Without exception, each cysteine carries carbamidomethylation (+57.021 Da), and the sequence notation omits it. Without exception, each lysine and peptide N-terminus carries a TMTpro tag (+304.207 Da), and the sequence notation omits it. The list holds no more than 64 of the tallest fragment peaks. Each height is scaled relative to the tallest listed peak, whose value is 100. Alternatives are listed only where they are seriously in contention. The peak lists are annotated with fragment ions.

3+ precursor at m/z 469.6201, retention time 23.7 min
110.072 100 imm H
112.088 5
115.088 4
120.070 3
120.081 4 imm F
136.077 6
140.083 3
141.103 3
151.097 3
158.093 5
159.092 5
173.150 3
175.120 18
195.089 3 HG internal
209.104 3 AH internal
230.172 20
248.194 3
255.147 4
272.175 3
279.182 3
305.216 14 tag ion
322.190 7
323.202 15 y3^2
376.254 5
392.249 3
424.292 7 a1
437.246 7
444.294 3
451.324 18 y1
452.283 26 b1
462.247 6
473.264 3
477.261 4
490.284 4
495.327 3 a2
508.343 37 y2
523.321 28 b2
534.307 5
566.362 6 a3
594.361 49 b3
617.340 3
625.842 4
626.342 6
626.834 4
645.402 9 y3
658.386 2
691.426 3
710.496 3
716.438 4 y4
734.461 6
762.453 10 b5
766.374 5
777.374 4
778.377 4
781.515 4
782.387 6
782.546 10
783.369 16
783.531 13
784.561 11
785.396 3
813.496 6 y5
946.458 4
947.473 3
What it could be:
  FAAPAHGK [very high]
Chemical formula: C53[13C]14H105N13[15N]4O15; Theoretical neutral mass: 1405.8327 Da; Precursor mass error: +4.1 ppm; Matched intensity: 57%; Protein: RING finger protein 150 (Rnf150, Q5DTZ6); Taxon: Mus musculus

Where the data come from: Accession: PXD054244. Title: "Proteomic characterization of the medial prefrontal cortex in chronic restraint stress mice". Taxon: Mus musculus. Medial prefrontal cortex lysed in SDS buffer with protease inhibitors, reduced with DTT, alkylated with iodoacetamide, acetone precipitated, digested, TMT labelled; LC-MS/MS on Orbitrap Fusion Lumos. Experimental condition: material: medial prefrontal cortex. Peptides were generated by digestion with trypsin. Instrument: Orbitrap Fusion Lumos.